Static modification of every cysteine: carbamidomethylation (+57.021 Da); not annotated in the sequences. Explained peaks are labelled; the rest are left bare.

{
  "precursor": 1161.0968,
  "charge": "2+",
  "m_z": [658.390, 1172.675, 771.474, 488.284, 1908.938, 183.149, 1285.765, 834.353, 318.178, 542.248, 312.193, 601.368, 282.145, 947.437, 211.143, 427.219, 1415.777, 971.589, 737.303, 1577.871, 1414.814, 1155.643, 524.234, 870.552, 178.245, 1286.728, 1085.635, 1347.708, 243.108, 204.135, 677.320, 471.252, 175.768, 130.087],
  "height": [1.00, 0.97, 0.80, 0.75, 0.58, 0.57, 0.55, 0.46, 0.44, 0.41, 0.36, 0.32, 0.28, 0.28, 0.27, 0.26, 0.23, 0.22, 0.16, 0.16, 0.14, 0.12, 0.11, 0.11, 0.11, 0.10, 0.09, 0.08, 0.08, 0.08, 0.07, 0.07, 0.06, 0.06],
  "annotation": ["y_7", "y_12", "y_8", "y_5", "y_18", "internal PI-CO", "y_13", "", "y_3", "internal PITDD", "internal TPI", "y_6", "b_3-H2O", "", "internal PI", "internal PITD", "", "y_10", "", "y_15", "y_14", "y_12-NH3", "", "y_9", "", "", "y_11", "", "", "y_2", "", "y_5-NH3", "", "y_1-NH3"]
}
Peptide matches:
  TTPITDDYEISNTVLGLGINGK | 99%
Modified residues: none
Molecular formula: C101H165N25O37
Calculated monoisotopic mass: 2320.1798 Da
Backbone bonds with an ion: 14 of 21
Precursor neutral mass: 2320.179 Da
Order taken from the database: T1-I4, T5-D7, G18-I19, G21-K22

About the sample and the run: Organisms in this study: Spodoptera frugiperda and Trichoplusia ni. Experimental condition: strain: High Five; material: cells; extract: tryptic peptides, high pH reversed-phase prefractionated; method: MaxQuant Andromeda peak list, HCD FTMS. The digest was prepared with trypsin. Charge deconvolution was applied to those fragments whose charge was readable.